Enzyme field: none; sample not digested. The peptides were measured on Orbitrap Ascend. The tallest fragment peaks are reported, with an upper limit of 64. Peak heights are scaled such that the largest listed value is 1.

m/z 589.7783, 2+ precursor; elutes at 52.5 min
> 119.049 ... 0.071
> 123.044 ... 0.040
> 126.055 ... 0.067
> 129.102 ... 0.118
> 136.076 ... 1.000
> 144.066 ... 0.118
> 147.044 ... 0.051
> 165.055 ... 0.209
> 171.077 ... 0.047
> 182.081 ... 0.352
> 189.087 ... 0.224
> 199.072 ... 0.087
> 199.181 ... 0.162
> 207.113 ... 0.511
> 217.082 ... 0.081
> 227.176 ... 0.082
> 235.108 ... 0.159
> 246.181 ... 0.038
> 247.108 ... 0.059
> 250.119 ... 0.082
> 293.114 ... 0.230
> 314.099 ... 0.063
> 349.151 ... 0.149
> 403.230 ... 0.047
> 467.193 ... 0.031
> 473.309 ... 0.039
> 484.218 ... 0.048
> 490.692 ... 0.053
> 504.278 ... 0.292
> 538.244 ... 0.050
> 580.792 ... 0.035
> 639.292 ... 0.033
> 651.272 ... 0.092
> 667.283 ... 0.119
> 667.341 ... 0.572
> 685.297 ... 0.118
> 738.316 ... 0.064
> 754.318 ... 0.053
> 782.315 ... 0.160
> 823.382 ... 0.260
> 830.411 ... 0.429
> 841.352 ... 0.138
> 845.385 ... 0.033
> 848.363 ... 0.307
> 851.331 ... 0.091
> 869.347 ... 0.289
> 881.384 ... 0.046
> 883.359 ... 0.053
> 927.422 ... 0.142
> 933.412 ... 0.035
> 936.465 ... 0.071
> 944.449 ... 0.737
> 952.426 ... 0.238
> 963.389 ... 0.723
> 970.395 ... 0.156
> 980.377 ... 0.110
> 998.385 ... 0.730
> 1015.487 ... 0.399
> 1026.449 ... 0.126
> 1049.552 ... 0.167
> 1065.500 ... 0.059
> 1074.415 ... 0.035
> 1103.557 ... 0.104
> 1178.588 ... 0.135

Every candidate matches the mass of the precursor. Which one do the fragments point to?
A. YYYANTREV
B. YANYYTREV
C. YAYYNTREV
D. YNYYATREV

Option B. How many b and y ions does each candidate match? 3 for A, 8 for B, 5 for C and 3 for D.

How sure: 99%
Fragment assignments:
403.230  y3
504.278  y4
667.341  y5
830.411  y6
944.449  y7
1015.487  y8
235.108  b2
349.151  b3
927.422  y7-NH3
207.113  a2
136.076  Y immonium
Probably co-isolated: DTDYRSMEY, 2+, precursor 590.24. Ions: y1 182.081, b2 217.082, b5 651.272, y5 685.297, y6 848.363, b7 869.347, y7 963.389, b8 998.385